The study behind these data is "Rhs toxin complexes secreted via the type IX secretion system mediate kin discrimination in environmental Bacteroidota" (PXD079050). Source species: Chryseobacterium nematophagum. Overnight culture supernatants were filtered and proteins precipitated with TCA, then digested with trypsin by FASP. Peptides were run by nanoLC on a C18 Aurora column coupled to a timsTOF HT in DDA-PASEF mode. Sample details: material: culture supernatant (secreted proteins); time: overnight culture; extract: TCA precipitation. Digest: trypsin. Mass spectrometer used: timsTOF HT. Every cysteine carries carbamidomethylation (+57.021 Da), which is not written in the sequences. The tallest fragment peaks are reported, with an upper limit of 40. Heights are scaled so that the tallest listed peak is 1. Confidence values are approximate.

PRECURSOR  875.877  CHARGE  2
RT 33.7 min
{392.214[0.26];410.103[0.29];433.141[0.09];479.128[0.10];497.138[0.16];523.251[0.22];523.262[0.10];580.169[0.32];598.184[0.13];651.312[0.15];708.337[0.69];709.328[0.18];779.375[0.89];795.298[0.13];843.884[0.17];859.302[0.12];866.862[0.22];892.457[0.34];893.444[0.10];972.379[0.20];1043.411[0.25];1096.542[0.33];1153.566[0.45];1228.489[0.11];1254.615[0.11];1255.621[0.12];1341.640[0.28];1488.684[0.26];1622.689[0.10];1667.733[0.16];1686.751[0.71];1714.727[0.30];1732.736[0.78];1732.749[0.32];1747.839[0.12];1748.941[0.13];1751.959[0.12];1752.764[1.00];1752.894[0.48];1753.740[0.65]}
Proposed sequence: M[Oxidation]DM[Oxidation]STGGFLAGQMGSTK (confidence 99%)
Calculated mass: 1749.7372 Da; Cleavages seen: 11 of 16; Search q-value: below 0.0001; Protein: META domain-containing protein (D1632_12950, A0A3M7LAD6); Position in protein: 75-91; Protein's organism: Chryseobacterium nematophagum
Assignments:
{392.214[0.26] [y4];410.103[0.29] [b3];433.141[0.09] [b4-CH4SO];479.128[0.10] [b4-H2O];497.138[0.16] [b4];523.251[0.22] [y5];523.262[0.10] [none];580.169[0.32] [b5-H2O];598.184[0.13] [b5];651.312[0.15] [y6];708.337[0.69] [y7];709.328[0.18] [none];779.375[0.89] [y8];795.298[0.13] [b8-CH4SO];843.884[0.17] [none];859.302[0.12] [b8];866.862[0.22] [prec-H2O++];892.457[0.34] [y9];893.444[0.10] [none];972.379[0.20] [b9];1043.411[0.25] [b10];1096.542[0.33] [y11];1153.566[0.45] [y12];1228.489[0.11] [b12];1254.615[0.11] [y13];1255.621[0.12] [y13 iso1];1341.640[0.28] [y14];1488.684[0.26] [y15];1622.689[0.10] [none];1667.733[0.16] [none];1686.751[0.71] [none];1714.727[0.30] [none];1732.736[0.78] [none];1732.749[0.32] [none];1747.839[0.12] [none];1748.941[0.13] [none];1751.959[0.12] [none];1752.764[1.00] [none];1752.894[0.48] [none];1753.740[0.65] [none]}